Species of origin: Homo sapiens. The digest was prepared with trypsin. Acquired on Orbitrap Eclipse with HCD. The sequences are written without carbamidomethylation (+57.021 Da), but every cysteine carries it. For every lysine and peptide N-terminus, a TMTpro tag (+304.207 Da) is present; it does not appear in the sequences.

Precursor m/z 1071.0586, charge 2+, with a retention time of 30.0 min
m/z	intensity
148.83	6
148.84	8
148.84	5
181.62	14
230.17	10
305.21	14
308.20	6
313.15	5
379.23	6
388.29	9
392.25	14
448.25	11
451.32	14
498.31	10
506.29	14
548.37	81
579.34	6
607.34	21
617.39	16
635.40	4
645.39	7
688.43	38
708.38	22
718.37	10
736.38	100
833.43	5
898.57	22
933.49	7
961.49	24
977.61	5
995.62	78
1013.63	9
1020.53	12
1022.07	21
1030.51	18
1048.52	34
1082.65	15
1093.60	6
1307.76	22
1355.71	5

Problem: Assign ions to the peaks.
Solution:
451.32  y1 +K
548.37  y2 +P
1093.60  y7
392.25  b1 +S
506.29  b2 +N
607.34  b3 +T
736.38  b4 +E
833.43  b5 +P
961.49  b6 +Q
1048.52  b7 +S
1355.71  b10 +PPI
617.39  y3-H3PO4
688.43  y4-H3PO4
898.57  y6-H3PO4
995.62  y7-H3PO4
498.31  y7-H3PO4^2
1082.65  y8-H3PO4
1307.76  y10-H3PO4
718.37  b4-H2O
1030.51  b7-H2O
579.34  a3
708.38  a4
933.49  a6
1020.53  a7
1022.07  prec-H3PO4^2
308.20  PPI internal
313.15  PQS internal
379.23  PPIA internal
305.21  cleaved tag

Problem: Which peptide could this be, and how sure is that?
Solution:
1. SNTEPQSPPIAS[+79.9663]PK (very high)

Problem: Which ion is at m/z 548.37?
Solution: m/z 548.37 is due to y2, that is, the last 2 residues (PK), charge 1+.

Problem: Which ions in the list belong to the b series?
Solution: b1, b2, b3, b4, b5, b6, b7 and b10.